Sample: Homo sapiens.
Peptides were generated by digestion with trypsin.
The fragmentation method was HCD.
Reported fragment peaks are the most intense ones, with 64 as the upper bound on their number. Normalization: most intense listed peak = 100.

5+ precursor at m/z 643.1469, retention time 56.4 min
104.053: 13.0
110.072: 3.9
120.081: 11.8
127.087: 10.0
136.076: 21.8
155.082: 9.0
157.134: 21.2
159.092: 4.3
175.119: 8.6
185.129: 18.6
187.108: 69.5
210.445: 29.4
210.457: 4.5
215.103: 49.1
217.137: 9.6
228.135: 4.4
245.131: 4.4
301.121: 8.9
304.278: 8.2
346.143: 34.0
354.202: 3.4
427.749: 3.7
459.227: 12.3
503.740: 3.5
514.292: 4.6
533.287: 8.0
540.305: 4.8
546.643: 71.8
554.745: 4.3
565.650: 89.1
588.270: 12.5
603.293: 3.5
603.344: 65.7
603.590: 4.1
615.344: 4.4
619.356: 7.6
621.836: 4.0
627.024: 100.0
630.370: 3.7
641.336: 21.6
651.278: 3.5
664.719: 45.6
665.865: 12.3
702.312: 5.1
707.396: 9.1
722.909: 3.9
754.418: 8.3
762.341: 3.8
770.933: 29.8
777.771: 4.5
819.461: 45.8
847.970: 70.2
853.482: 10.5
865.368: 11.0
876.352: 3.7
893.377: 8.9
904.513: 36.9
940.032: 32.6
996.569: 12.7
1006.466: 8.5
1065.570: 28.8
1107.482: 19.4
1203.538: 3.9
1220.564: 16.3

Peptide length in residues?
A total of 28 residues.

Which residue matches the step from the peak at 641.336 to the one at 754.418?
They sit 113.082 apart, and that matches leucine or isoleucine (L/I) (residue mass 113.084).

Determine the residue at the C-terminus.
Arginine, i.e. R.

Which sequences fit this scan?
  DVMLENYQNLLALGPPLHKPDVISHLER 0.99

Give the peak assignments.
[(104.053, "M immonium"), (110.072, "H immonium"), (127.087, "internal GP-CO"), (136.076, "Y immonium"), (155.082, "internal GP"), (157.134, "internal LA-CO"), (175.119, "y1"), (185.129, "internal LA"), (187.108, "a2"), (215.103, "b2"), (217.137, "internal ML-CO"), (228.135, "internal NL"), (245.131, "internal ML"), (346.143, "b3"), (459.227, "b4"), (514.292, "y13^3"), (533.287, "y9^2"), (546.643, "y14^3"), (565.650, "y15^3"), (588.270, "b5"), (603.344, "y16^3"), (627.024, "y17^3"), (641.336, "y5"), (664.719, "y18^3"), (665.865, "y11^2"), (702.312, "b6"), (754.418, "y6"), (770.933, "y13^2"), (819.461, "y14^2"), (847.970, "y15^2"), (853.482, "y7"), (904.513, "y16^2"), (940.032, "y17^2"), (996.569, "y18^2"), (1065.570, "y9"), (1107.482, "b9"), (1203.538, "b10-NH3"), (1220.564, "b10")]

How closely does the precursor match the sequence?
Error in ppm: +3.8 (calculated m/z 643.1445).

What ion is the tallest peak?
Ion: y17^3. m/z: 627.024. Corresponds to the last 17 residues (ALGPPLHKPDVISHLER), charge 3+.

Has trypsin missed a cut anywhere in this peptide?
It has none.